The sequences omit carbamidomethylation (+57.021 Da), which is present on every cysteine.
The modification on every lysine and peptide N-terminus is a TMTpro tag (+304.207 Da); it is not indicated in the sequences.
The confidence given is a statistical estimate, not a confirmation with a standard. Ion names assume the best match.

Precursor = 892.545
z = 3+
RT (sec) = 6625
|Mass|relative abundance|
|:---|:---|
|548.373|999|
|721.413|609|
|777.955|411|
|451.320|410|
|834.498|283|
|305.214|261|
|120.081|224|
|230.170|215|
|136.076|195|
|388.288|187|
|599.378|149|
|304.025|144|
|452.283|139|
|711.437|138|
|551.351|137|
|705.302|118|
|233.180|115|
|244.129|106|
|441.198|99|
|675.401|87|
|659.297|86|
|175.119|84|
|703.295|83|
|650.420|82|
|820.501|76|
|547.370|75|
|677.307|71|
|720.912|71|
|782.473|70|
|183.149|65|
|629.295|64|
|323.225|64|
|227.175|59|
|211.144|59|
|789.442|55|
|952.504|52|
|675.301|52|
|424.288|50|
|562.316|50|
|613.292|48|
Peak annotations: 451.320 y1 +K; 548.373 y2 +P; 711.437 y3 +Y; 782.473 y4 +A; 452.283 b1 +F; 551.351 b2 +V; 650.420 b3 +V; 599.378 b5 2+ +KD; 721.413 b7 2+ +ED; 777.955 b8 2+ +L; 834.498 b9 2+ +I; 424.288 a1; 227.175 LI internal; 120.081 imm(F); 136.076 imm(Y); 305.214 cleaved tag
Proposed peptide: FVVKDEDLILLAYPK, probability 99%
PTMs: only the fixed ones
Molecular formula: C109[13C]21H210N20[15N]6O32
Calculated mass: 2674.6131 Da
Intensity explained: 66%
Order not shown by the fragments: K4-D5, E6-D7

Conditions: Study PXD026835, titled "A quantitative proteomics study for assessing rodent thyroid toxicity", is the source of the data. The sample under study is from Rattus norvegicus. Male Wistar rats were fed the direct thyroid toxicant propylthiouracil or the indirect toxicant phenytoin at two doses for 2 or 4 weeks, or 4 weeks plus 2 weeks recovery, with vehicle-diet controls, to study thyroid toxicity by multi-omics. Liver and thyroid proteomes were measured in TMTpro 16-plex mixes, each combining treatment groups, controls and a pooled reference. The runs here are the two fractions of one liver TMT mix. Sample details: strain: Wistar (RjHan:WI), male; material: liver; fraction: 2. Proteolysis was carried out with trypsin. The spectra come from Q Exactive HF, and fragmentation was by HCD.